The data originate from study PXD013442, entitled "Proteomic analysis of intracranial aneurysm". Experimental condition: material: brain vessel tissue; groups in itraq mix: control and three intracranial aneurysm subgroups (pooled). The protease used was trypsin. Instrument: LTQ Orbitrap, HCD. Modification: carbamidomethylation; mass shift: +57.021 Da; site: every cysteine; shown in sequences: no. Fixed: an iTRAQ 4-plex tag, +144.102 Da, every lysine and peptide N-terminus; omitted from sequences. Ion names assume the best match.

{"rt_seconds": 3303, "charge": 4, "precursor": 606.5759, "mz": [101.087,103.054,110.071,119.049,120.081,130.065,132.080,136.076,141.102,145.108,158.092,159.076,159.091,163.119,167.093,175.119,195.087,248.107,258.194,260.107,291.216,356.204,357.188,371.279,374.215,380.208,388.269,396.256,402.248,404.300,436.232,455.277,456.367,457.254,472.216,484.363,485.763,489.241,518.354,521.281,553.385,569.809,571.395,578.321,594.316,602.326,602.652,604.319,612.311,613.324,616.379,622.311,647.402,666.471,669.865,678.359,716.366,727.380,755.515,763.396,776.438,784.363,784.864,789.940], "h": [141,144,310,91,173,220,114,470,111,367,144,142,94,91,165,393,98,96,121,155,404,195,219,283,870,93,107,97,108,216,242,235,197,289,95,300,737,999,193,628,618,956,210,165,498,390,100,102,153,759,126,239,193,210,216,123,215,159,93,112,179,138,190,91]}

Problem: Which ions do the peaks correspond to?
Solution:
Imm-H 110.071
cleaved tag 145.108
y1-NH3 158.092
y1 175.119
b1 258.194
y3-H2O 356.204
y3-NH3 357.188
b2 371.279
y3 374.215
a3 456.367
y4-NH3 472.216
b3 484.363
y4 489.241
b4-H2O 553.385
b4 571.395
y5 602.326
b5-H2O 666.471
y6 716.366
b6 755.515
y14^2 784.363
y14^2 M+1 784.864
b14^2 789.940

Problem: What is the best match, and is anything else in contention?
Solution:
- ILISLATGHREEGGENLDQAR	99%

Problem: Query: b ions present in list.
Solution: b1, b2, b3, b4, b6 and b14.

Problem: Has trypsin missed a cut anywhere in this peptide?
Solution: 1 (after R10).

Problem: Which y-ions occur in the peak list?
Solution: y1, y3, y4, y5, y6 and y14.